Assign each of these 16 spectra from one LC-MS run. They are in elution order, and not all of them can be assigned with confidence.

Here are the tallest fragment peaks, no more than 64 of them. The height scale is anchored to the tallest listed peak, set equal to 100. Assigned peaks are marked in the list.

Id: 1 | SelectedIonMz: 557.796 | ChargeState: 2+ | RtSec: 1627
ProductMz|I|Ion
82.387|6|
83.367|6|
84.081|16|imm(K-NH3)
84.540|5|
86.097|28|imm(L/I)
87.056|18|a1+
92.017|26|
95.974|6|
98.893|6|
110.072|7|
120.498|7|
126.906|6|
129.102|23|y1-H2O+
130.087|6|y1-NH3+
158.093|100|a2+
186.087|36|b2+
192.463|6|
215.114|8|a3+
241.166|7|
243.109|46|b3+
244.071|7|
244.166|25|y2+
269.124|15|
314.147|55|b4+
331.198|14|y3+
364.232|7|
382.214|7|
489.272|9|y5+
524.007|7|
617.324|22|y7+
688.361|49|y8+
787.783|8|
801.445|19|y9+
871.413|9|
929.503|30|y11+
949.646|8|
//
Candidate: (cam)-GAGAIAGASASPK (confidence 70%)

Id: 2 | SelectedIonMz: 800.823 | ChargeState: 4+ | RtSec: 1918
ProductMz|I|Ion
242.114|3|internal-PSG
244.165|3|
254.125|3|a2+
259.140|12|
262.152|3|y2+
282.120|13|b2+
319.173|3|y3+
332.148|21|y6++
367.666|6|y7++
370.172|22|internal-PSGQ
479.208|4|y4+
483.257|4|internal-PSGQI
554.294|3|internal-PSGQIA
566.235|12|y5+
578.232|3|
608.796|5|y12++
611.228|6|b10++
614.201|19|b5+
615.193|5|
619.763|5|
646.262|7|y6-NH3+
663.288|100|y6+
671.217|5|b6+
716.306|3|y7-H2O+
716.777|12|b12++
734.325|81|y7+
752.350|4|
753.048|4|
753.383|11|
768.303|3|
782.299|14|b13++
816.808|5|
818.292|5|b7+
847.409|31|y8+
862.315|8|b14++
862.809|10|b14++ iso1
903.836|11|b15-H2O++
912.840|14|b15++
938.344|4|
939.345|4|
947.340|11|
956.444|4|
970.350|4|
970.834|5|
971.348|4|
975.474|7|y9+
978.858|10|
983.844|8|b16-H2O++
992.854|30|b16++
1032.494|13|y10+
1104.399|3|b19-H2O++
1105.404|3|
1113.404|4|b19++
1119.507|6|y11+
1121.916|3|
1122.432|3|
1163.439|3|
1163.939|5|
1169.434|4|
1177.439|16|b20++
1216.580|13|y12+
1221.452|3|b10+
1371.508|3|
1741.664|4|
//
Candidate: H(cam)SC(cam)GDGFC(cam)SRPNMC(cam)TC(cam)PSGQIAPSC(cam)GSR (confidence 50%); (cam)-HSC(cam)GDGFC(cam)SRPNMC(cam)TC(cam)PSGQIAPSC(cam)GSR (confidence 20%)

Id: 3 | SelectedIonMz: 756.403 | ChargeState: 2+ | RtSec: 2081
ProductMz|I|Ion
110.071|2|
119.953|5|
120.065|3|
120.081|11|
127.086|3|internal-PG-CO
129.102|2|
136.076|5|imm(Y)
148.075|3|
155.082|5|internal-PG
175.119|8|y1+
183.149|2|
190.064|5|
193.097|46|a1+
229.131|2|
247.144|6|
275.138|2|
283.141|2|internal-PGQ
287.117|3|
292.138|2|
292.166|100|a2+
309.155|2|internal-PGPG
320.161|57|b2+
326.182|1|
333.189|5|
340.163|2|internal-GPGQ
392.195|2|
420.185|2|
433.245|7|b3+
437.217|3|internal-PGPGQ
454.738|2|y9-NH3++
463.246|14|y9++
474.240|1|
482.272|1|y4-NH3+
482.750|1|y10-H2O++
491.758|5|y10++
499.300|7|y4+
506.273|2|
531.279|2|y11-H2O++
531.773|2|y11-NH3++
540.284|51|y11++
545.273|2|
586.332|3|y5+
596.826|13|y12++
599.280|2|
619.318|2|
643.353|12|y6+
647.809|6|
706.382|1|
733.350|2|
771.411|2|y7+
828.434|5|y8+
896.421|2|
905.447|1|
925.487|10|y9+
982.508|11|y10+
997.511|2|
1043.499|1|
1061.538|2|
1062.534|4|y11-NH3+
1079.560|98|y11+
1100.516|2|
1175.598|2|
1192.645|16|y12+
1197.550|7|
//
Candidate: (cam)-YVLPGPGQGSPQVR (confidence 65%)

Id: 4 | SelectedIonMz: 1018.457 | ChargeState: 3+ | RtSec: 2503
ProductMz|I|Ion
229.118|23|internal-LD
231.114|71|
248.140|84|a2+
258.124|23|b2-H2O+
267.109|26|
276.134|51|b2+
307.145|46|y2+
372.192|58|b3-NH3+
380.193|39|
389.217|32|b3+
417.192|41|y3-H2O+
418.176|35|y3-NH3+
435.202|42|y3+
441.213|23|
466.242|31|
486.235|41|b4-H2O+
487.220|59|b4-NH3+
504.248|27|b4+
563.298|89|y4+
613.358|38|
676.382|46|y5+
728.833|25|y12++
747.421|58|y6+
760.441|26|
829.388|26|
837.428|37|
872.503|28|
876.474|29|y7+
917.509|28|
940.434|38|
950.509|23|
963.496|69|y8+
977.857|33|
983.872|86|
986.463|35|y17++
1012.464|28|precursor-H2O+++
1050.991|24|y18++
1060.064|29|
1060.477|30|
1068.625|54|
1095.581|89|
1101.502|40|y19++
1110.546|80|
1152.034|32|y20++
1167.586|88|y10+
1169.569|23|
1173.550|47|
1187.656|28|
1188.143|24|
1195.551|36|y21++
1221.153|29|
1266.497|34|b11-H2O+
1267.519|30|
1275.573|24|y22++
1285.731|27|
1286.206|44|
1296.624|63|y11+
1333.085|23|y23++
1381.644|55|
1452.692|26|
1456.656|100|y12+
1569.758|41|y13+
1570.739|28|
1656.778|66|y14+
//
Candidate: QFLDC(cam)STTQ(deam)SDLSLC(cam)EGFSEALKQC(cam)K (confidence 98%)
Monoisotopic mass: 3052.3464 Da

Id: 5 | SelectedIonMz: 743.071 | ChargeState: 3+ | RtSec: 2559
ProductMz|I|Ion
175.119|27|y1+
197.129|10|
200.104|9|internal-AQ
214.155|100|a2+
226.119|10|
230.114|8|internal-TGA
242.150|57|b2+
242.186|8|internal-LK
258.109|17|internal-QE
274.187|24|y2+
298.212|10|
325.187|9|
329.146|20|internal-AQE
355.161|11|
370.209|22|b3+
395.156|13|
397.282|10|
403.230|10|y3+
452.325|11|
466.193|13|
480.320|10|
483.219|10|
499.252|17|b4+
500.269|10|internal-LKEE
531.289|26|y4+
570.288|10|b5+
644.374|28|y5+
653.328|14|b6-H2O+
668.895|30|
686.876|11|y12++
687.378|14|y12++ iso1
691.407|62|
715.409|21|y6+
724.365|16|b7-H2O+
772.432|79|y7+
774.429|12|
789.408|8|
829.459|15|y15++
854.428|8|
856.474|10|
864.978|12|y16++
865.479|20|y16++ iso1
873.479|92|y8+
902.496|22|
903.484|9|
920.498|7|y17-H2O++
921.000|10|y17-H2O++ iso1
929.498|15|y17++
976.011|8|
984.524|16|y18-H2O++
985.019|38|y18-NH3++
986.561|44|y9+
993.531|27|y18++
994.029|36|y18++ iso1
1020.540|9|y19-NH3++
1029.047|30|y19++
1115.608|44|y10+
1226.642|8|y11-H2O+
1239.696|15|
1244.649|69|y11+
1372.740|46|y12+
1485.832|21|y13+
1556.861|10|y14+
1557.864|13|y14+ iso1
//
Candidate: (cam)-IAQEATALKEELTGALQEVR (confidence 85%)
Monoisotopic mass: 2226.1856 Da

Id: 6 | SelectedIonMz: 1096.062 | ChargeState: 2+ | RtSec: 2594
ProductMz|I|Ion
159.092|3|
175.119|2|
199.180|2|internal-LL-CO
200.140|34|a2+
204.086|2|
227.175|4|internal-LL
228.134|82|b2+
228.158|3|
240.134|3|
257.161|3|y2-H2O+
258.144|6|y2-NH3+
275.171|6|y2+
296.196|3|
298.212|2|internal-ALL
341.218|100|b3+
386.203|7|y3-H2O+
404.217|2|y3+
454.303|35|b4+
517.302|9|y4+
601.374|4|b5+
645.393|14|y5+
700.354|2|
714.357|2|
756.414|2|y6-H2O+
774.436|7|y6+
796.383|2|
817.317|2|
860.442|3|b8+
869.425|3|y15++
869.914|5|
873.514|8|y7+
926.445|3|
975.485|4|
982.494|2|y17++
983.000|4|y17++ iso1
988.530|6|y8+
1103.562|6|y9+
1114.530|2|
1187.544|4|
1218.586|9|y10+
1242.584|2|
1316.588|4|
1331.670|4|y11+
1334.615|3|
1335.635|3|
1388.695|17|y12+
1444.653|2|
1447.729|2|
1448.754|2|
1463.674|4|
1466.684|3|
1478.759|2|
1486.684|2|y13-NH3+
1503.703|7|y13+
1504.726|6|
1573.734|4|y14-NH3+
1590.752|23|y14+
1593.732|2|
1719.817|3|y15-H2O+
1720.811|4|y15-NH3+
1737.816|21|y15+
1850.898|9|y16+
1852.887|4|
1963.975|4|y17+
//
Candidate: (cam)-VALLFSDGLDDDVEKLEQK (confidence 75%)

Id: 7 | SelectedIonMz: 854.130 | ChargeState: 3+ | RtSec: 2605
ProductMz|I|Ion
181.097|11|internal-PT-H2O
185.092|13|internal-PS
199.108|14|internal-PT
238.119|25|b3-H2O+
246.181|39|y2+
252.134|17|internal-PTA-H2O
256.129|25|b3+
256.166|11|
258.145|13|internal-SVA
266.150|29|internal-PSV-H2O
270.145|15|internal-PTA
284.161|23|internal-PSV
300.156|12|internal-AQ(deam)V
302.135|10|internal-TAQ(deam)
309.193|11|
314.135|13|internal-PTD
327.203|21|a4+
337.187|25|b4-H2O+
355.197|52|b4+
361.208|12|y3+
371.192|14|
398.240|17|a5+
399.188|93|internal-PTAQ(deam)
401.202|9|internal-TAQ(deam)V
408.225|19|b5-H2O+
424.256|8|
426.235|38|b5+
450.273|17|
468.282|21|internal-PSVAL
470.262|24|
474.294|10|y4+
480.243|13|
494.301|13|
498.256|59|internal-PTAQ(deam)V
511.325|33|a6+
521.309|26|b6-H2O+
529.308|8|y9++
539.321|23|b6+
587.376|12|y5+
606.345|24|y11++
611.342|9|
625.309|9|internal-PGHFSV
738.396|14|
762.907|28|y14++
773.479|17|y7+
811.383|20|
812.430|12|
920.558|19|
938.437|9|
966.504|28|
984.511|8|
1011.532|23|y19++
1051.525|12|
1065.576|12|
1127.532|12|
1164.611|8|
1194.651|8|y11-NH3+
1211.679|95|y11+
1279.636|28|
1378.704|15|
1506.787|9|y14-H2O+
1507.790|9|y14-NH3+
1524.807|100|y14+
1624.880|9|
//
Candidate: APSVALPTAQ(deam)VPTDPGHFSVLLDVK (confidence 90%)
Monoisotopic mass: 2559.3585 Da

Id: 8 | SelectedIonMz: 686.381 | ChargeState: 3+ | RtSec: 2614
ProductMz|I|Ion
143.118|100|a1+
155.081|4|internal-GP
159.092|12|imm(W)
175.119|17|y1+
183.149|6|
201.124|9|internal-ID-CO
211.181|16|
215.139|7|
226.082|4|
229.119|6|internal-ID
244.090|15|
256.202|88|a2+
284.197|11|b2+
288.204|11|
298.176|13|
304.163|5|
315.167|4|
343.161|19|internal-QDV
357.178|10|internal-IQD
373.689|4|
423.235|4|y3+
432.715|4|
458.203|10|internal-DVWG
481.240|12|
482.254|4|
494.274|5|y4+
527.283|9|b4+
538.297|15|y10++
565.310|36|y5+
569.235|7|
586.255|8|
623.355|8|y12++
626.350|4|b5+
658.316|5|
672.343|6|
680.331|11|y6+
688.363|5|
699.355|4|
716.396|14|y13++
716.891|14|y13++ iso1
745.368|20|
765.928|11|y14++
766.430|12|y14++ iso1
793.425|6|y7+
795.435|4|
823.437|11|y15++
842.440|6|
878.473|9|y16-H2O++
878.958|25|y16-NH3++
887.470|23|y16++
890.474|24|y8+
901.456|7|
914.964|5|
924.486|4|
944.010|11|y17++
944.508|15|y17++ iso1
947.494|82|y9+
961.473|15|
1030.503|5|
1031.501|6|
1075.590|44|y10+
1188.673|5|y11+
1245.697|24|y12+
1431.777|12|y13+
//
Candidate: (cam)-LIQDVWGIKGPIDAAFTR (confidence 75%)

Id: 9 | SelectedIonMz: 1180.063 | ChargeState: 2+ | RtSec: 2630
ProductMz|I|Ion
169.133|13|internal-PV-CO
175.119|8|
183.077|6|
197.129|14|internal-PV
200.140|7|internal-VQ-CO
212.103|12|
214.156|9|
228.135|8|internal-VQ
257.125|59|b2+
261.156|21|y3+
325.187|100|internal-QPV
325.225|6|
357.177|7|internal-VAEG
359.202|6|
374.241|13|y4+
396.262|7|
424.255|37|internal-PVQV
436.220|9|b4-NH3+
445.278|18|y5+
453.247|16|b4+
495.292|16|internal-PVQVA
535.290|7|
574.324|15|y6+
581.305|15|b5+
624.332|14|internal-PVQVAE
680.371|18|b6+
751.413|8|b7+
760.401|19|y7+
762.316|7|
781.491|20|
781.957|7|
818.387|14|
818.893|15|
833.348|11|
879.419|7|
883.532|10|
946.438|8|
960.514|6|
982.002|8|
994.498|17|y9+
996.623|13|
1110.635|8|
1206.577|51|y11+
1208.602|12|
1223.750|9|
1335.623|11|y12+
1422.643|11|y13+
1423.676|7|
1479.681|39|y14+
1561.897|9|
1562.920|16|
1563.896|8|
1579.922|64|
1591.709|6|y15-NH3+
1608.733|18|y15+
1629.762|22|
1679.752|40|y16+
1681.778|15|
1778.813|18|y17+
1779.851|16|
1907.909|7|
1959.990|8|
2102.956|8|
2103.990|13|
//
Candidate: (cam)-AQPVQVAEGSEPDSFWEALGGK (confidence 60%)

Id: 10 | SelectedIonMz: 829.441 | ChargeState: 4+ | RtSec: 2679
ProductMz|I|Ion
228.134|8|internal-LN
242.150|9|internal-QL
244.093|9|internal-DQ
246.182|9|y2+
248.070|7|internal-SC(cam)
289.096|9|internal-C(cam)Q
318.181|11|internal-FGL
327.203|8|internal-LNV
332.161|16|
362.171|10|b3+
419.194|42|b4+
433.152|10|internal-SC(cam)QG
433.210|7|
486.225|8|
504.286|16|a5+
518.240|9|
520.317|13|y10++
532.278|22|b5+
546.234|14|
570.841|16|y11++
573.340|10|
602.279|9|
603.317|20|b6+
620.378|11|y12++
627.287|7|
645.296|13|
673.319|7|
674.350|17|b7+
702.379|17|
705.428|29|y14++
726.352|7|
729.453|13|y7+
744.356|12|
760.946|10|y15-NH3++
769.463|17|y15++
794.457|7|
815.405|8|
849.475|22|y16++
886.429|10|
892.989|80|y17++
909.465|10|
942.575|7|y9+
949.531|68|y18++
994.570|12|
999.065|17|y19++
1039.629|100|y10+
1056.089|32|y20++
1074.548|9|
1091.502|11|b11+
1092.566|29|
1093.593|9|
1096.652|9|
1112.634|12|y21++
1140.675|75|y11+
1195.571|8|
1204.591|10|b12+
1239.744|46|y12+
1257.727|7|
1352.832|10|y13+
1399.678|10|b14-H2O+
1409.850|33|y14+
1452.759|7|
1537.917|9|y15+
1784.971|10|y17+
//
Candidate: DVFGLAASSDQLNVISC(cam)QGLVTPGRP(ox)GISLVK (confidence 70%)

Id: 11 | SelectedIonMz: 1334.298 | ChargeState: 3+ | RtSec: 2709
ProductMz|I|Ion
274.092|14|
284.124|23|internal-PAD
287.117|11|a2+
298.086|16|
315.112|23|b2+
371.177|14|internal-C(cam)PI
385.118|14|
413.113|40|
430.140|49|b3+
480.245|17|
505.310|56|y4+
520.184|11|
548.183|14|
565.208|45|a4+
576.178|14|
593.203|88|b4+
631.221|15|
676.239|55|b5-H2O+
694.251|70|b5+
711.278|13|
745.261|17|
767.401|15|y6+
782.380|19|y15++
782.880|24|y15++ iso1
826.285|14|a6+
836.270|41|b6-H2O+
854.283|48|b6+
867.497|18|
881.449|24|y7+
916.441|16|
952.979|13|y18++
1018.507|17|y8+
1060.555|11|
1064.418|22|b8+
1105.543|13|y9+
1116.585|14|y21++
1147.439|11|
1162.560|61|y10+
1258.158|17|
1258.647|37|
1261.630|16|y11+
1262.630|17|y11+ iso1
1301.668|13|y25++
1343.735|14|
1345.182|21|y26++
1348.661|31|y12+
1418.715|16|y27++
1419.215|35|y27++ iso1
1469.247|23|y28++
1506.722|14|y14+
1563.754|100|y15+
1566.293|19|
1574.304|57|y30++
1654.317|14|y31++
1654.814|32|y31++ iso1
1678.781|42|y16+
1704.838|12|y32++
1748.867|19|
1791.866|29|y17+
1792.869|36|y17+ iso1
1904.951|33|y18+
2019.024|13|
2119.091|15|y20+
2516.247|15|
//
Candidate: (cam)-C(cam)PDYTC(cam)PITFSSPADITILLDGSASVGSHNFDTTKR (confidence 70%)

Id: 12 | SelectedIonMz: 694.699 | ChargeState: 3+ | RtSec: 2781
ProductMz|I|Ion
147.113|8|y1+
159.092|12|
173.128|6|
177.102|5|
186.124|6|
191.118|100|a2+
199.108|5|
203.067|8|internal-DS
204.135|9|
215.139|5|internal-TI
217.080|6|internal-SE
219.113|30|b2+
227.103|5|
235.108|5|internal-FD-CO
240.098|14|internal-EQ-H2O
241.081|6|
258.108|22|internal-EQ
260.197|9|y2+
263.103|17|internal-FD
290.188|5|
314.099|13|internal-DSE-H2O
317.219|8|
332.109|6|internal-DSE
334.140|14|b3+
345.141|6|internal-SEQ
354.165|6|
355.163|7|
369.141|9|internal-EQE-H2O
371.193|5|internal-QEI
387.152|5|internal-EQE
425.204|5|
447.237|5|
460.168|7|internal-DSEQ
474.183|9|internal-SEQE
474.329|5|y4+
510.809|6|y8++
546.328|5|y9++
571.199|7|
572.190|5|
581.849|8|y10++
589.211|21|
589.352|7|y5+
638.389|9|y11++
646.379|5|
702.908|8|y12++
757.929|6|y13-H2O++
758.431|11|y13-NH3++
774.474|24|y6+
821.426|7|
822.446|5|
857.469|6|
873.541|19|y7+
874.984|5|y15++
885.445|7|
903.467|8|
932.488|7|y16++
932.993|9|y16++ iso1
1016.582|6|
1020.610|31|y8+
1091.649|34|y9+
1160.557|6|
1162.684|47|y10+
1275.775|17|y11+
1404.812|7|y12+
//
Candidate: AFDSEQEIAAFVK(cam)DTILK (confidence 40%); AFDSEQEIAAFVKD(cam)TILK (confidence 30%)

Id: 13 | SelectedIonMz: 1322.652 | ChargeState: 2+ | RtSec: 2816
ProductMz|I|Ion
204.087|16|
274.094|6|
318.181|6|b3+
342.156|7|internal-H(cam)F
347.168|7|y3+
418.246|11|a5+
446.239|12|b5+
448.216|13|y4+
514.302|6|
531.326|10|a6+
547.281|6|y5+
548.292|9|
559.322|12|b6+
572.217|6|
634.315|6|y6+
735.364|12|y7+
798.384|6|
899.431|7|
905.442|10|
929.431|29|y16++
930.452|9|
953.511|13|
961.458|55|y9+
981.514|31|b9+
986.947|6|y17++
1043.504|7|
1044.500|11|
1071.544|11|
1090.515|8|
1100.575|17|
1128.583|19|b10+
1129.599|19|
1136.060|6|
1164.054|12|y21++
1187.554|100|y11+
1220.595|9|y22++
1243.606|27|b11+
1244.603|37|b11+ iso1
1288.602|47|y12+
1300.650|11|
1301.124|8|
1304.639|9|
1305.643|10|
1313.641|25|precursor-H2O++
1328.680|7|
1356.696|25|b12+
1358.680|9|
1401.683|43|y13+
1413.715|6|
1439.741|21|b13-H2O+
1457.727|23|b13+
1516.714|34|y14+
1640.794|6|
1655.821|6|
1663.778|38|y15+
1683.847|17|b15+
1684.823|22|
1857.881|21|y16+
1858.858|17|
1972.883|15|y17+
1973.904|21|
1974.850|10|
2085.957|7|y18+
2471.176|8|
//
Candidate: GFLGALLDH(cam)FDITPEPETSVTGDR (confidence 90%)
Monoisotopic mass: 2643.2817 Da

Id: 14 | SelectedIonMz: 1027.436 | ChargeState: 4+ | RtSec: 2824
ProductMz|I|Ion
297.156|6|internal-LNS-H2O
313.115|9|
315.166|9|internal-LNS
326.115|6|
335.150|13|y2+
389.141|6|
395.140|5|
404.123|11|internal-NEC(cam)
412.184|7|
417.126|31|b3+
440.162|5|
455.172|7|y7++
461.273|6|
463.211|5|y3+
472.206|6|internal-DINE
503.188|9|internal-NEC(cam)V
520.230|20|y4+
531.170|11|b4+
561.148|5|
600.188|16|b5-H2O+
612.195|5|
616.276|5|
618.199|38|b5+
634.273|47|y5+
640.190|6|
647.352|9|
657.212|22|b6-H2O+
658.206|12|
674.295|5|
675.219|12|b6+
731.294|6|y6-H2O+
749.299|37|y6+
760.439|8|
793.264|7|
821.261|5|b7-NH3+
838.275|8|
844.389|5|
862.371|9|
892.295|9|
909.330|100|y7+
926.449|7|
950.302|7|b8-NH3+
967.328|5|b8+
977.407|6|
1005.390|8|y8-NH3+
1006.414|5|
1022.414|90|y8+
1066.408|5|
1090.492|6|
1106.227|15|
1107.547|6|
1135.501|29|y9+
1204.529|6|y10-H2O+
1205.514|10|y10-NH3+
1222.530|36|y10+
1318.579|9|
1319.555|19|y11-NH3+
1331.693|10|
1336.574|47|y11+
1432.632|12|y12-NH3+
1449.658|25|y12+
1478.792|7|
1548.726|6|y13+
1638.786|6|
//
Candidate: C(pyrocam)IC(cam)NSGYEVDSTGKNC(cam)VDINEC(cam)VLNSLLC(cam)DNGQC(cam)R (confidence 75%)

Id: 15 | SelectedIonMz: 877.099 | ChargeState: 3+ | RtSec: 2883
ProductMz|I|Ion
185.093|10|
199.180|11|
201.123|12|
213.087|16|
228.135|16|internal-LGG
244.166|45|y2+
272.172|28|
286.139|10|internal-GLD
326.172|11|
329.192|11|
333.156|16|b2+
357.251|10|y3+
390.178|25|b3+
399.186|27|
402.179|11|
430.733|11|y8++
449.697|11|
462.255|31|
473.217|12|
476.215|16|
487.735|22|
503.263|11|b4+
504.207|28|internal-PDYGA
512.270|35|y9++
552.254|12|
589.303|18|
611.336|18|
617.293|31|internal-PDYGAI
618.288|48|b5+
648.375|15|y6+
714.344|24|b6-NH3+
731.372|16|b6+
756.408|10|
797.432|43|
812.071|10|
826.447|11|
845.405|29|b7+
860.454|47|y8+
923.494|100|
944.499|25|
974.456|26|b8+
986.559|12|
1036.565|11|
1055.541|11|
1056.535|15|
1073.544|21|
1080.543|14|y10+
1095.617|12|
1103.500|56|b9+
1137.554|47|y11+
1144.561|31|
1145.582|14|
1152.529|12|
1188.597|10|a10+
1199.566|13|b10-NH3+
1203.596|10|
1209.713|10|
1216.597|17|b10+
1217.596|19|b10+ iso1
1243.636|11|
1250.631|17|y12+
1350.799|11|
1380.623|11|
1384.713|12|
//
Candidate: (cam)-FQGLDLNEELYLGGYPDYGAIPK (confidence 70%)

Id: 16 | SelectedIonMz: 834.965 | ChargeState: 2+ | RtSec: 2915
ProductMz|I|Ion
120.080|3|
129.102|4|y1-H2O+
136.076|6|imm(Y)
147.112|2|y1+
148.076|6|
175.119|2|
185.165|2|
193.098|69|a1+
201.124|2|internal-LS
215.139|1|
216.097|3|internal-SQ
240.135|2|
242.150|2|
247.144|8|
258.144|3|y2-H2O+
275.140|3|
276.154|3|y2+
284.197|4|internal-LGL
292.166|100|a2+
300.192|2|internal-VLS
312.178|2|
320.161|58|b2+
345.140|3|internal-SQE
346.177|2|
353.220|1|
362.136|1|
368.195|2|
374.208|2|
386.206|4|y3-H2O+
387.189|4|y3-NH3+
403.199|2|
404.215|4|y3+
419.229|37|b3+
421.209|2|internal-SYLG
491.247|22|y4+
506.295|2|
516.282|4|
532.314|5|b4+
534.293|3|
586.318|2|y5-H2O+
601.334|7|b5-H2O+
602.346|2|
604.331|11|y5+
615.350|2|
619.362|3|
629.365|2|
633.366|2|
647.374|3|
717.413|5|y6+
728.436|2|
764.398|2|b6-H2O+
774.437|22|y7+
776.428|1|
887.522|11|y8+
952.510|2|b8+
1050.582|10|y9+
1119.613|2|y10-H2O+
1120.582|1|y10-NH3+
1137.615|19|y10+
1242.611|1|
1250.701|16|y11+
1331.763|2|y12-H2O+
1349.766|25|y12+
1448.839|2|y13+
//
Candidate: (cam)-YVVLSYLGLLSQEK (confidence 85%)
Monoisotopic mass: 1667.9134 Da

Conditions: Sampled organism(s): Sus scrofa domesticus. Decellularized porcine heart extracellular matrix (HEM) hydrogel, used as a scaffold for engineered human cardiac tissues, was profiled by bottom-up proteomics. The design tests reproducibility across production batches from one donor (A#1–A#3) and across different donor hearts (A, B, C). Sample conditions: material: decellularized heart extracellular matrix hydrogel. Protease used: trypsin. The spectra come from Q Exactive HF, and fragmentation was by HCD.